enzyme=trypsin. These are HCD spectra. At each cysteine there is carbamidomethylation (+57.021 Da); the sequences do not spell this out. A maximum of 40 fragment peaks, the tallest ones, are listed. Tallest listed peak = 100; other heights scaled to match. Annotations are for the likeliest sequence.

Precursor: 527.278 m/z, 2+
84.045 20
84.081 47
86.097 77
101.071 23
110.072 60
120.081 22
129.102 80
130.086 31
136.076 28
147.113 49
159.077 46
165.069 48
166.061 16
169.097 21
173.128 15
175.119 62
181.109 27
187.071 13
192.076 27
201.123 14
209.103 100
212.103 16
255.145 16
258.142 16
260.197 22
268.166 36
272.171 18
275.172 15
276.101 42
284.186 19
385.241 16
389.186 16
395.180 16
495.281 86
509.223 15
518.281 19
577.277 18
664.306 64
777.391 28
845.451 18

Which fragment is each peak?
147.113 = y1 +K | 275.172 = y2 +Q | 845.451 = y7 | 209.103 = b2 +AH | 395.180 = b3 +W | 129.102 = y1-H2O | 130.086 = y1-NH3 | 258.142 = y2-NH3 | 181.109 = a2 | 84.045 = immonium Q-NH3 | 84.081 = immonium K-NH3 | 101.071 = immonium Q | 110.072 = immonium H

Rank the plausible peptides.
AHWVDAVQK (high, 99%)

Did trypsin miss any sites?
Zero missed sites.

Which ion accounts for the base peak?
The peak at m/z 209.103 comes from b2, that is, the first 2 residues (AH), charge 1+.

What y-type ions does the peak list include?
y1, y2 and y7.